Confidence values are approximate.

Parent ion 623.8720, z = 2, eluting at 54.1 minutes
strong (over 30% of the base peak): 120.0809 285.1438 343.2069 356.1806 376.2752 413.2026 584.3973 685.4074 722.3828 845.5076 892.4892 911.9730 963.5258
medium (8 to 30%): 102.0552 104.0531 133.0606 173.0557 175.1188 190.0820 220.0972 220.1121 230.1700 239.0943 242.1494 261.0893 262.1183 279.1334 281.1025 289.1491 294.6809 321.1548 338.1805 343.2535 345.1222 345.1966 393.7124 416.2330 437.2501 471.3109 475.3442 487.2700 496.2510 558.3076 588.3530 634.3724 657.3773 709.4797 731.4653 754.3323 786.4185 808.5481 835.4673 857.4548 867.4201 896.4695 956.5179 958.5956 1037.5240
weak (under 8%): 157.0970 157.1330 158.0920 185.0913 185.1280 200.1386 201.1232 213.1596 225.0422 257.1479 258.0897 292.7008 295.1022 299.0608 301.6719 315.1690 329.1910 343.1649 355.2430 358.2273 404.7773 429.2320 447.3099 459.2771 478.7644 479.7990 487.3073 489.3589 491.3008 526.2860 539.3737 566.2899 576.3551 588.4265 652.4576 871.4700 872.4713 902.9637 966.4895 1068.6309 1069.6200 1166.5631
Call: [TMT6plex]-QILFNLVGN (confidence 0.50); alternatively [TMT6plex]-QILFNIVGN (confidence 0.50)
I/L variants: identical fragment masses.
Measured neutral mass: 1245.729 Da
Explained peaks under the best match:
  133.0606 y1
  190.0820 y2
  289.1491 y3
  358.2273 b1
  471.3109 b2
  584.3973 b3
  731.4653 b4
  845.5076 b5
  958.5956 b6
  173.0557 y2-NH3
  120.0809 immonium F
  230.1700 whole tag

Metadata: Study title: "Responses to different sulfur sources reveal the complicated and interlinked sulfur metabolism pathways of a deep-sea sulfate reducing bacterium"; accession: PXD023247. The material is from Oceanidesulfovibrio marinus. Experimental condition: run type: fraction series; strain: CS1; material: cells. The digest was prepared with trypsin. How were the spectra acquired? On Q Exactive Plus, using HCD.